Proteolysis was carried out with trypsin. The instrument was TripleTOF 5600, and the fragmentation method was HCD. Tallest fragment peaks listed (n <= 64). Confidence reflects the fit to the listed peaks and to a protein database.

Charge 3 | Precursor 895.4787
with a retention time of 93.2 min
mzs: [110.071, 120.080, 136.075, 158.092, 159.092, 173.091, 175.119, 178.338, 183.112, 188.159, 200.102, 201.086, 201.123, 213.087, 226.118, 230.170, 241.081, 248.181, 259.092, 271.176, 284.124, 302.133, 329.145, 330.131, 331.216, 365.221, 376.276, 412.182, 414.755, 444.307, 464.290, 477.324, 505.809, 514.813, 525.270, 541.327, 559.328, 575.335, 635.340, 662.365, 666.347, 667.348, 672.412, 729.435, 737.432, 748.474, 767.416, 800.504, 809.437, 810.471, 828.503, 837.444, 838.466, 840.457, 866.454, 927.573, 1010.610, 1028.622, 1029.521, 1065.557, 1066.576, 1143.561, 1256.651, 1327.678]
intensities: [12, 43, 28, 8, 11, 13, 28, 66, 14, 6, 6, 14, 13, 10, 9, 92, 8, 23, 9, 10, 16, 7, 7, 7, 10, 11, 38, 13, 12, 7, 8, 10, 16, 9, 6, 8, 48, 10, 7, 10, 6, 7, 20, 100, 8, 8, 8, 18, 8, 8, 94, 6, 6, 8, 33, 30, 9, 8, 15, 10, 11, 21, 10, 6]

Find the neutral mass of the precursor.
2683.414 Da. Working: subtract the proton mass 1.00728 from the m/z, then multiply by 3.

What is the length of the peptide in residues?
Length: 23 residues.

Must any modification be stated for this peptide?
Yes, modified as follows: a TMT 6/10/11-plex tag on the N-terminus.

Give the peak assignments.
175.12 y1; 575.34 y5; 662.37 y6; 809.44 y7; 866.45 y8; 1029.52 y9; 1143.56 y10; 1256.65 y11; 1327.68 y12; 331.22 b1; 444.31 b2; 559.33 b3; 672.41 b4; 729.44 b5; 828.50 b6; 927.57 b7; 1028.62 b8; 158.09 y1-NH3; 271.18 y2-NH3; 1010.61 b8-H2O; 800.50 a6; 173.09 internal TA; 183.11 internal VT-H2O; 201.09 internal AE; 201.12 internal VT; 241.08 internal EE-H2O; 259.09 internal EE; 284.12 internal TAE-H2O; 302.13 internal TAE; 330.13 internal AEE; 120.08 immonium F; 136.08 immonium Y; 230.17 tag ion

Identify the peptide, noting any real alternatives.
[TMT6plex]-TIDIGVVTAEEALNYGFSGVMLR, 99%

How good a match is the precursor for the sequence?
Calculated m/z 895.4771 implies an error of +1.8 ppm.